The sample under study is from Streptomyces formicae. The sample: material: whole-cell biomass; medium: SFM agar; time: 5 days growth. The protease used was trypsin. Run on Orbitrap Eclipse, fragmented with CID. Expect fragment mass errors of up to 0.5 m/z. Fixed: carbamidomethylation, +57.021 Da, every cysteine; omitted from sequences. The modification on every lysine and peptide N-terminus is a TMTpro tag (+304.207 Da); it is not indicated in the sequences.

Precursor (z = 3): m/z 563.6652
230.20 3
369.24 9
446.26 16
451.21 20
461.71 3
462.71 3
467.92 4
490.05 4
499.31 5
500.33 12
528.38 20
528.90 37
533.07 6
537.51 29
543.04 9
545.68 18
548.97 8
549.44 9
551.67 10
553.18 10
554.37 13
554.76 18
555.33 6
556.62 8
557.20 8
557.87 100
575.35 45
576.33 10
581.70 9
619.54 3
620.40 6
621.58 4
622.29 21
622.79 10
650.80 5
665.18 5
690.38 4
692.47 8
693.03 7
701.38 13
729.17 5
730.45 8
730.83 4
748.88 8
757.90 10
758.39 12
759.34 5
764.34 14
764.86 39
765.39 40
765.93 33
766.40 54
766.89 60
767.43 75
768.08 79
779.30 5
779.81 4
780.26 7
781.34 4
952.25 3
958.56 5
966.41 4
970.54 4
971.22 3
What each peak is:
446.26  y4
575.35  y5 +E
690.38  y6 +D
369.24  b1^2+ +K
451.21  b2^2+ +Y
500.33  b3^2+ +V
622.29  b5^2+ +DE
650.80  b6^2+ +G
701.38  b7^2+ +T
758.39  b8^2+ +L
692.47  b7-H2O^2+
576.33  y5 isotope
Leading candidate: KYVDEGTLR
Confidence: 99%
Backbone bonds with an ion: 8 of 8 | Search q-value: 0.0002 | Organism: Streptomyces formicae | Measured neutral mass: 1687.974 Da | Residues whose order the peaks leave open: none